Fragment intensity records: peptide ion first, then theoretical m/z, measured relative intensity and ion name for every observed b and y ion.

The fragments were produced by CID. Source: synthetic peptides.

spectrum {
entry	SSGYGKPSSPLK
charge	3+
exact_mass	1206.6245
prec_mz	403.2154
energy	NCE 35
147.113 (Intensität 79) <y1>,
175.071 (Intensität 164) <b2>,
179.128 (Intensität 1) <y3++>,
222.644 (Intensität 1) <y4++>,
232.093 (Intensität 6) <b3>,
260.197 (Intensität 4) <y2>,
266.160 (Intensität 1) <y5++>,
290.640 (Intensität 11) <b6++>,
314.687 (Intensität 70) <y6++>,
339.166 (Intensität 2) <b7++>,
357.250 (Intensität 6) <y3>,
382.682 (Intensität 12) <b8++>,
395.156 (Intensität 45) <b4>,
407.245 (Intensität 15) <y8++>,
426.198 (Intensität 2) <b9++>,
444.282 (Intensität 4) <y4>,
452.178 (Intensität 7) <b5>,
474.725 (Intensität 7) <b10++>,
488.777 (Intensität 118) <y9++>,
517.287 (Intensität 999) <y10++>,
531.267 (Intensität 14) <b11++>,
531.314 (Intensität 14) <y5>,
560.803 (Intensität 170) <y11++>,
580.273 (Intensität 18) <b6>,
628.366 (Intensität 48) <y6>,
677.325 (Intensität 3) <b7>,
813.483 (Intensität 1) <y8>,
851.389 (Intensität 1) <b9>
}

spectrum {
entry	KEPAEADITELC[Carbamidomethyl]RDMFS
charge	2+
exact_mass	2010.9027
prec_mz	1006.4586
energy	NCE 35
355.198 (Intensität 20) <b3>,
384.159 (Intensität 14) <y3>,
426.235 (Intensität 28) <b4>,
478.240 (Intensität 11) <b9++>,
499.186 (Intensität 17) <y4>,
529.226 (Intensität 17) <y8++>,
542.761 (Intensität 15) <b10++>,
555.277 (Intensität 93) <b5>,
599.304 (Intensität 12) <b11++>,
626.314 (Intensität 59) <b6>,
636.292 (Intensität 9) <y10++>,
655.287 (Intensität 163) <y5>,
679.319 (Intensität 12) <b12++>,
729.324 (Intensität 20) <y12++>,
741.341 (Intensität 297) <b7>,
757.369 (Intensität 83) <b13++>,
814.883 (Intensität 714) <b14++>,
815.317 (Intensität 714) <y6>,
854.425 (Intensität 125) <b8>,
877.890 (Intensität 731) <y15++>,
880.403 (Intensität 457) <b15++>,
928.402 (Intensität 434) <y7>,
942.411 (Intensität 106) <y16++>,
953.937 (Intensität 999) <b16++>,
955.473 (Intensität 99) <b9>,
1057.444 (Intensität 278) <y8>,
1084.516 (Intensität 129) <b10>,
1158.492 (Intensität 703) <y9>,
1197.600 (Intensität 88) <b11>,
1271.576 (Intensität 645) <y10>,
1357.630 (Intensität 42) <b12>,
1386.603 (Intensität 323) <y11>,
1457.640 (Intensität 357) <y12>,
1513.732 (Intensität 15) <b13>,
1586.682 (Intensität 131) <y13>,
1628.758 (Intensität 17) <b14>,
1657.720 (Intensität 58) <y14>,
1754.772 (Intensität 520) <y15>,
1759.799 (Intensität 12) <b15>,
1883.815 (Intensität 25) <y16>
}

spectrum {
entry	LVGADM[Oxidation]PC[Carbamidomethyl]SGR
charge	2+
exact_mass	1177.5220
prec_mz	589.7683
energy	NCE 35
175.119 (Intensität 7) <y1>,
213.160 (Intensität 176) <b2>,
232.140 (Intensität 31) <y2>,
270.181 (Intensität 76) <b3>,
288.632 (Intensität 2) <y5++>,
319.172 (Intensität 68) <y3>,
341.218 (Intensität 56) <b4>,
362.149 (Intensität 41) <y6++>,
419.663 (Intensität 89) <y7++>,
455.181 (Intensität 17) <y8++>,
456.245 (Intensität 157) <b5>,
479.203 (Intensität 26) <y4>,
483.692 (Intensität 882) <y9++>,
533.226 (Intensität 267) <y10++>,
576.256 (Intensität 861) <y5>,
603.281 (Intensität 106) <b6>,
700.333 (Intensität 5) <b7>,
723.291 (Intensität 339) <y6>,
838.318 (Intensität 371) <y7>,
860.364 (Intensität 30) <b8>,
909.355 (Intensität 75) <y8>,
947.396 (Intensität 21) <b9>,
966.377 (Intensität 999) <y9>,
1004.418 (Intensität 8) <b10>,
1065.445 (Intensität 6) <y10>
}

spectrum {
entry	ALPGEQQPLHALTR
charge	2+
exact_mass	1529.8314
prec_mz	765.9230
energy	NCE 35
276.167 (Intensität 3) <y2>,
282.181 (Intensität 1) <b3>,
339.203 (Intensität 1) <b4>,
389.251 (Intensität 10) <y3>,
404.245 (Intensität 1) <y7++>,
460.288 (Intensität 23) <y4>,
468.245 (Intensität 4) <b5>,
468.275 (Intensität 4) <y8++>,
532.304 (Intensität 6) <y9++>,
536.283 (Intensität 1) <b10++>,
596.304 (Intensität 6) <b6>,
596.825 (Intensität 6) <y10++>,
597.347 (Intensität 27) <y5>,
625.336 (Intensität 4) <y11++>,
628.343 (Intensität 1) <b12++>,
673.862 (Intensität 999) <y12++>,
710.431 (Intensität 3) <y6>,
724.362 (Intensität 25) <b7>,
730.404 (Intensität 16) <y13++>,
807.484 (Intensität 98) <y7>,
821.415 (Intensität 1) <b8>,
934.499 (Intensität 8) <b9>,
935.542 (Intensität 35) <y8>,
1063.601 (Intensität 26) <y9>,
1071.558 (Intensität 21) <b10>,
1142.595 (Intensität 8) <b11>,
1192.643 (Intensität 4) <y10>,
1249.665 (Intensität 7) <y11>,
1255.679 (Intensität 6) <b12>,
1346.718 (Intensität 13) <y12>,
1356.727 (Intensität 5) <b13>
}

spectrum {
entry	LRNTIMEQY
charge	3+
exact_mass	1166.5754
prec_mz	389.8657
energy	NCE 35
182.081 (Intensität 495) <y1>,
243.145 (Intensität 42) <b4++>,
270.192 (Intensität 9) <b2>,
299.687 (Intensität 40) <b5++>,
310.140 (Intensität 60) <y2>,
365.207 (Intensität 10) <b6++>,
384.235 (Intensität 112) <b3>,
429.729 (Intensität 24) <b7++>,
439.182 (Intensität 13) <y3>,
485.283 (Intensität 14) <b4>,
493.758 (Intensität 999) <b8++>,
570.223 (Intensität 1) <y4>,
598.367 (Intensität 439) <b5>,
858.450 (Intensität 9) <b7>
}

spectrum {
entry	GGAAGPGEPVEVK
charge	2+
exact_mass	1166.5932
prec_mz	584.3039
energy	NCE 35
186.087 (Intensität 39) <b3>,
246.181 (Intensität 92) <y2>,
257.124 (Intensität 108) <b4>,
314.146 (Intensität 263) <b5>,
375.224 (Intensität 71) <y3>,
379.208 (Intensität 1) <y7++>,
411.199 (Intensität 13) <b6>,
427.735 (Intensität 143) <y8++>,
456.245 (Intensität 106) <y9++>,
468.220 (Intensität 30) <b7>,
474.292 (Intensität 13) <y4>,
491.764 (Intensität 360) <y10++>,
527.282 (Intensität 98) <y11++>,
555.793 (Intensität 18) <y12++>,
571.345 (Intensität 491) <y5>,
597.263 (Intensität 178) <b8>,
694.315 (Intensität 1) <b9>,
700.388 (Intensität 58) <y6>,
757.409 (Intensität 38) <y7>,
793.384 (Intensität 72) <b10>,
854.462 (Intensität 999) <y8>,
911.483 (Intensität 747) <y9>,
922.427 (Intensität 147) <b11>,
982.520 (Intensität 27) <y10>,
1021.495 (Intensität 107) <b12>
}

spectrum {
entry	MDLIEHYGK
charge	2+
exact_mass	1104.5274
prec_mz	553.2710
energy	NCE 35
204.134 (Intensität 67) <y2>,
247.075 (Intensität 360) <b2>,
252.632 (Intensität 1) <y4++>,
317.153 (Intensität 2) <y5++>,
360.159 (Intensität 605) <b3>,
367.198 (Intensität 251) <y3>,
370.176 (Intensität 1) <b6++>,
373.695 (Intensität 33) <y6++>,
430.237 (Intensität 815) <y7++>,
473.243 (Intensität 91) <b4>,
480.218 (Intensität 3) <b8++>,
487.751 (Intensität 339) <y8++>,
504.257 (Intensität 335) <y4>,
602.285 (Intensität 54) <b5>,
633.299 (Intensität 999) <y5>,
739.344 (Intensität 194) <b6>,
746.383 (Intensität 741) <y6>,
859.467 (Intensität 520) <y7>,
902.408 (Intensität 163) <b7>,
959.429 (Intensität 84) <b8>,
974.494 (Intensität 286) <y8>
}

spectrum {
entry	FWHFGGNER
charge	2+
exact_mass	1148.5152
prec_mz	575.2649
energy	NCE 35
175.119 (Intensität 26) <y1>,
238.117 (Intensität 1) <y4++>,
304.162 (Intensität 3) <y2>,
334.155 (Intensität 53) <b2>,
338.156 (Intensität 1) <b5++>,
340.162 (Intensität 3) <y6++>,
408.691 (Intensität 999) <y7++>,
418.204 (Intensität 10) <y3>,
471.214 (Intensität 250) <b3>,
475.226 (Intensität 34) <y4>,
488.209 (Intensität 3) <b8++>,
501.731 (Intensität 95) <y8++>,
532.247 (Intensität 339) <y5>,
618.282 (Intensität 84) <b4>,
675.304 (Intensität 18) <b5>,
679.316 (Intensität 500) <y6>,
732.325 (Intensität 6) <b6>,
816.375 (Intensität 293) <y7>,
846.368 (Intensität 4) <b7>,
975.411 (Intensität 23) <b8>,
1002.454 (Intensität 4) <y8>
}

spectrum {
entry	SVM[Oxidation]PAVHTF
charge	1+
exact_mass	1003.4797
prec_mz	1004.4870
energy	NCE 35
334.143 (Intensität 31) <b3>,
404.193 (Intensität 487) <y3>,
502.233 (Intensität 47) <b5>,
503.261 (Intensität 78) <y4>,
574.298 (Intensität 30) <y5>,
601.301 (Intensität 154) <b6>,
671.351 (Intensität 999) <y6>,
738.360 (Intensität 591) <b7>,
818.387 (Intensität 276) <y7>,
839.408 (Intensität 651) <b8>,
917.455 (Intensität 10) <y8>
}

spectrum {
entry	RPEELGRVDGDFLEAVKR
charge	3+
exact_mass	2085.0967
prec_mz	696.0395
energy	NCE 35
237.163 (Intensität 35) <y4++>,
254.161 (Intensität 72) <b2>,
303.214 (Intensität 19) <y2>,
313.169 (Intensität 13) <b5++>,
341.680 (Intensität 7) <b6++>,
358.227 (Intensität 22) <y6++>,
383.204 (Intensität 58) <b3>,
402.282 (Intensität 19) <y3>,
419.730 (Intensität 84) <b7++>,
469.264 (Intensität 43) <b8++>,
473.319 (Intensität 189) <y4>,
489.274 (Intensität 27) <y8++>,
512.246 (Intensität 136) <b4>,
517.785 (Intensität 181) <y9++>,
526.778 (Intensität 999) <b9++>,
555.289 (Intensität 89) <b10++>,
575.299 (Intensität 40) <y10++>,
602.362 (Intensität 98) <y5>,
612.802 (Intensität 617) <b11++>,
625.330 (Intensität 68) <b5>,
686.336 (Intensität 618) <b12++>,
702.883 (Intensität 12) <y12++>,
715.446 (Intensität 79) <y6>,
731.394 (Intensität 34) <y13++>,
742.878 (Intensität 60) <b13++>,
787.936 (Intensität 273) <y14++>,
807.400 (Intensität 283) <b14++>,
838.453 (Intensität 39) <b7>,
842.918 (Intensität 105) <b15++>,
852.457 (Intensität 181) <y15++>,
862.515 (Intensität 563) <y7>,
892.452 (Intensität 136) <b16++>,
916.979 (Intensität 169) <y16++>,
937.521 (Intensität 23) <b8>,
956.500 (Intensität 795) <b17++>,
965.505 (Intensität 455) <y17++>,
977.541 (Intensität 44) <y8>,
1034.563 (Intensität 451) <y9>,
1052.548 (Intensität 43) <b9>,
1109.570 (Intensität 5) <b10>,
1149.590 (Intensität 54) <y10>,
1224.597 (Intensität 10) <b11>,
1248.658 (Intensität 25) <y11>,
1461.781 (Intensität 2) <y13>,
1484.749 (Intensität 3) <b13>
}

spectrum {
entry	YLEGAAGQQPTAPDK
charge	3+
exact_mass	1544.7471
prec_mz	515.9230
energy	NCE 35
147.113 (Intensität 2) <y1>,
180.100 (Intensität 1) <y3++>,
262.140 (Intensität 24) <y2>,
266.142 (Intensität 1) <y5++>,
277.155 (Intensität 592) <b2>,
314.669 (Intensität 152) <y6++>,
359.193 (Intensität 304) <y3>,
378.698 (Intensität 37) <y7++>,
406.197 (Intensität 333) <b3>,
430.230 (Intensität 17) <y4>,
442.727 (Intensität 999) <y8++>,
463.219 (Intensität 313) <b4>,
471.238 (Intensität 144) <y9++>,
506.757 (Intensität 335) <y10++>,
531.277 (Intensität 15) <y5>,
534.256 (Intensität 683) <b5>,
542.275 (Intensität 39) <y11++>,
570.786 (Intensität 125) <y12++>,
605.293 (Intensität 737) <b6>,
628.330 (Intensität 379) <y6>,
635.307 (Intensität 256) <y13++>,
662.314 (Intensität 406) <b7>,
691.849 (Intensität 112) <y14++>,
756.389 (Intensität 51) <y7>,
790.373 (Intensität 172) <b8>,
884.447 (Intensität 6) <y8>,
918.432 (Intensität 189) <b9>,
941.469 (Intensität 6) <y9>,
1083.543 (Intensität 5) <y11>
}

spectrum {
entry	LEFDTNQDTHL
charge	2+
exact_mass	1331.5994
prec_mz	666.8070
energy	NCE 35
243.134 (Intensität 111) <b2>,
269.161 (Intensität 18) <y2>,
307.151 (Intensität 2) <y5++>,
364.172 (Intensität 7) <y6++>,
370.208 (Intensität 42) <y3>,
390.202 (Intensität 28) <b3>,
414.696 (Intensität 9) <y7++>,
472.209 (Intensität 5) <y8++>,
485.235 (Intensität 77) <y4>,
505.229 (Intensität 42) <b4>,
545.744 (Intensität 260) <y9++>,
601.260 (Intensität 999) <b10++>,
606.277 (Intensität 39) <b5>,
610.265 (Intensität 54) <y10++>,
613.294 (Intensität 51) <y5>,
720.320 (Intensität 16) <b6>,
727.337 (Intensität 86) <y6>,
828.385 (Intensität 96) <y7>,
848.378 (Intensität 25) <b7>,
943.412 (Intensität 110) <y8>,
963.405 (Intensität 35) <b8>,
1064.453 (Intensität 10) <b9>,
1090.480 (Intensität 286) <y9>,
1201.512 (Intensität 6) <b10>,
1219.523 (Intensität 8) <y10>
}

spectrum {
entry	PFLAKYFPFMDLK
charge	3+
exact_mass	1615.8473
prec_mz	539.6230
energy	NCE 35
188.116 (Intensität 1) <y3++>,
245.128 (Intensität 143) <b2>,
253.636 (Intensität 1) <y4++>,
260.197 (Intensität 423) <y2>,
279.176 (Intensität 2) <b5++>,
358.213 (Intensität 60) <b3>,
360.708 (Intensität 21) <b6++>,
375.696 (Intensität 129) <y6++>,
429.250 (Intensität 50) <b4>,
434.242 (Intensität 124) <b7++>,
449.231 (Intensität 34) <y7++>,
482.768 (Intensität 27) <b8++>,
506.264 (Intensität 33) <y4>,
530.762 (Intensität 11) <y8++>,
556.302 (Intensität 42) <b9++>,
557.345 (Intensität 44) <b5>,
594.810 (Intensität 18) <y9++>,
621.823 (Intensität 14) <b10++>,
630.328 (Intensität 88) <y10++>,
653.333 (Intensität 43) <y5>,
679.336 (Intensität 999) <b11++>,
686.870 (Intensität 509) <y11++>,
720.408 (Intensität 36) <b6>,
735.878 (Intensität 8) <b12++>,
750.385 (Intensität 280) <y6>,
760.405 (Intensität 236) <y12++>,
867.476 (Intensität 145) <b7>,
897.454 (Intensität 41) <y7>,
964.529 (Intensität 5) <b8>,
1060.517 (Intensität 31) <y8>,
1111.598 (Intensität 2) <b9>,
1242.638 (Intensität 1) <b10>,
1259.649 (Intensität 2) <y10>,
1357.665 (Intensität 2) <b11>
}

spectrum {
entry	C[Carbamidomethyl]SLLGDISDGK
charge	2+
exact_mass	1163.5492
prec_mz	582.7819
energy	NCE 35
204.134 (Intensität 40) <y2>,
248.070 (Intensität 89) <b2>,
260.142 (Intensität 1) <y5++>,
319.161 (Intensität 35) <y3>,
346.167 (Intensität 1) <y7++>,
361.154 (Intensität 450) <b3>,
402.709 (Intensität 5) <y8++>,
406.193 (Intensität 110) <y4>,
459.251 (Intensität 21) <y9++>,
474.238 (Intensität 237) <b4>,
502.767 (Intensität 4) <y10++>,
519.277 (Intensität 101) <y5>,
531.260 (Intensität 21) <b5>,
634.304 (Intensität 87) <y6>,
646.286 (Intensität 47) <b6>,
691.326 (Intensität 999) <y7>,
759.371 (Intensität 51) <b7>,
804.410 (Intensität 508) <y8>,
846.403 (Intensität 22) <b8>,
917.494 (Intensität 253) <y9>,
961.430 (Intensität 58) <b9>,
1004.526 (Intensität 22) <y10>,
1018.451 (Intensität 8) <b10>
}